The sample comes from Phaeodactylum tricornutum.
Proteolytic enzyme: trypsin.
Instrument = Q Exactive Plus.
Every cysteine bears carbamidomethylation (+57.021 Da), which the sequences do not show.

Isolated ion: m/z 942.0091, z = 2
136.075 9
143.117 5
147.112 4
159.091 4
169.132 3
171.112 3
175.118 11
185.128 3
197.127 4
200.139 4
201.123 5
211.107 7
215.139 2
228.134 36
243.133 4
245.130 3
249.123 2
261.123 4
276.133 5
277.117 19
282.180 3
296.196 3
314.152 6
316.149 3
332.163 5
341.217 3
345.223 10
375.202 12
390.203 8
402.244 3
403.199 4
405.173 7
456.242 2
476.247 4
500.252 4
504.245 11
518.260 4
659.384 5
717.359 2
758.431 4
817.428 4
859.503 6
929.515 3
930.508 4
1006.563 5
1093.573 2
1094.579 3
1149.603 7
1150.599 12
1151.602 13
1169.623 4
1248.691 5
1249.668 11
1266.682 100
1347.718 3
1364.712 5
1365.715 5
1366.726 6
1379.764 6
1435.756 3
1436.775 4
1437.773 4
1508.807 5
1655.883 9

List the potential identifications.
VQFEIPYFTVSGIQVR (prob. 0.99)

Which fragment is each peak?
- imm(Y), 136.075
- int. GI-CO, 143.117
- int. GI, 171.112
- y1, 175.118
- a2, 200.139
- int. TV, 201.123
- b2-NH3, 211.107
- int. EI-CO, 215.139
- b2, 228.134
- int. EI, 243.133
- int. FT, 249.123
- int. PY, 261.123
- int. QF, 276.133
- int. FE, 277.117
- int. IQV, 341.217
- b3, 375.202
- int. FEI, 390.203
- y3, 402.244
- int. QFE, 405.173
- a4, 476.247
- b4, 504.245
- int. QFEI, 518.260
- y6, 659.384
- y8, 859.503
- y9, 1006.563
- y10, 1169.623
- y11, 1266.682
- y12, 1379.764
- y13, 1508.807
- y14, 1655.883

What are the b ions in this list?
b2, b3 and b4.

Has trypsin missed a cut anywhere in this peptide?
No.

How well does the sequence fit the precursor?
Calc. m/z 942.0067, error +2.5 ppm.